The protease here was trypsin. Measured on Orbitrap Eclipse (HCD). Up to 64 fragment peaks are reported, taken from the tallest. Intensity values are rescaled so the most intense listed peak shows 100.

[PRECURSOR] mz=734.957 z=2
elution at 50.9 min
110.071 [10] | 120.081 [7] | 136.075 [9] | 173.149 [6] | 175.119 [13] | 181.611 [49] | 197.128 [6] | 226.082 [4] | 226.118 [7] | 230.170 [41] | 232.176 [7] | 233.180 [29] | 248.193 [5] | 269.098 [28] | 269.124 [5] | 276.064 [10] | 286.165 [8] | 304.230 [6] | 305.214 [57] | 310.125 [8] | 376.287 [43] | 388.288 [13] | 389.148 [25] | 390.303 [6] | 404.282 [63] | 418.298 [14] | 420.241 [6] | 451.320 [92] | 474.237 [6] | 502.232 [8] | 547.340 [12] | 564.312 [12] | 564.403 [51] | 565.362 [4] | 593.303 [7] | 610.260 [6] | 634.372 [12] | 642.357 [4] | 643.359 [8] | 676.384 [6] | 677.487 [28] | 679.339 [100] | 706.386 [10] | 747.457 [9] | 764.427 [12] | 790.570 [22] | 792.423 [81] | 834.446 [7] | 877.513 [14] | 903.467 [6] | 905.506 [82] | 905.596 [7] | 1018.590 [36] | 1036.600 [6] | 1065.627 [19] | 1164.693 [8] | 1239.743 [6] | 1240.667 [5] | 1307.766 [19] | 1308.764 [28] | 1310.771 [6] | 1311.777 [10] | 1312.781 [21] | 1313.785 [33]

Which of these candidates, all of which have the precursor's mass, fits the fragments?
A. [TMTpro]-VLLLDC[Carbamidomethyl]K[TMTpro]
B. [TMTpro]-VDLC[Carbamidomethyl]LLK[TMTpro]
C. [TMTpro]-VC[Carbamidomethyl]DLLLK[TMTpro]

C: [TMTpro]-VC[Carbamidomethyl]DLLLK[TMTpro]. Matched b and y ions: 5 for A, 8 for B and 12 for C.

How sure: very high
Assignments: 451.320 -> y_1, 564.403 -> y_2, 677.487 -> y_3, 790.570 -> y_4, 905.596 -> y_5, 1065.627 -> y_6, 404.282 -> b_1, 564.312 -> b_2, 679.339 -> b_3, 792.423 -> b_4, 905.506 -> b_5, 1018.590 -> b_6, 376.287 -> a_1, 764.427 -> a_4, 877.513 -> a_5, 276.064 -> int C[Carbamidomethyl]D, 389.148 -> int C[Carbamidomethyl]DL, 502.232 -> int C[Carbamidomethyl]DLL, 305.214 -> whole tag